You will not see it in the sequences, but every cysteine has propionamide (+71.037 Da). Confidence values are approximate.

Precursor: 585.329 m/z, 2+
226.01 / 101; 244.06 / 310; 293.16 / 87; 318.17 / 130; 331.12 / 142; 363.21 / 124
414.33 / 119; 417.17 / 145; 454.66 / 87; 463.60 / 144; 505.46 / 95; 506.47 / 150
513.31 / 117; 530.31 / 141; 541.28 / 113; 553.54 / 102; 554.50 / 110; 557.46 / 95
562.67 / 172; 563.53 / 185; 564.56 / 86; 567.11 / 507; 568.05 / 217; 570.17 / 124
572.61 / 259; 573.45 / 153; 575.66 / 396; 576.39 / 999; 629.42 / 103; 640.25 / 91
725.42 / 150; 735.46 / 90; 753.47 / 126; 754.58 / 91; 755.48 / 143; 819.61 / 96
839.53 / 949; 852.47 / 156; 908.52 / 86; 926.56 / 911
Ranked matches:
  NESPIVLVGNK | 0.99
Formula: C51H88N14O17
Calculated mass: 1168.6452 Da
Backbone bonds with an ion: 6 of 10
Protein's organism: Clostridioides difficile
Observed mass: 1168.643 Da
Identified fragments: parent-H2O 2+ = 576.39, y8 = 839.53, y9 = 926.56, b2 = 244.06, b8 = 852.47, y7-NH3 or a7 = 725.42, y4 = 417.17, b3 = 331.12, y5 = 530.31, y3 = 318.17, b7 = 753.47, y5-NH3 = 513.31, b5 = 541.28, y6 = 629.42, b2-H2O = 226.01, b6 = 640.25, b7-H2O = 735.46, y9-H2O = 908.52

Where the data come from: This one is from Clostridioides difficile 630. Sample conditions: strain: 630Δerm; material: cells; extract: cytosolic protein fraction; medium: brain heart infusion (BHI) complex medium; time: late exponential phase; internal standard: 15N-labelled cells grown on 15N-CDCM. Cleavage enzyme: trypsin. Spectra were recorded on LTQ Orbitrap Velos using CID fragmentation. Fragments were measured at unit resolution, so match them within 0.5 m/z.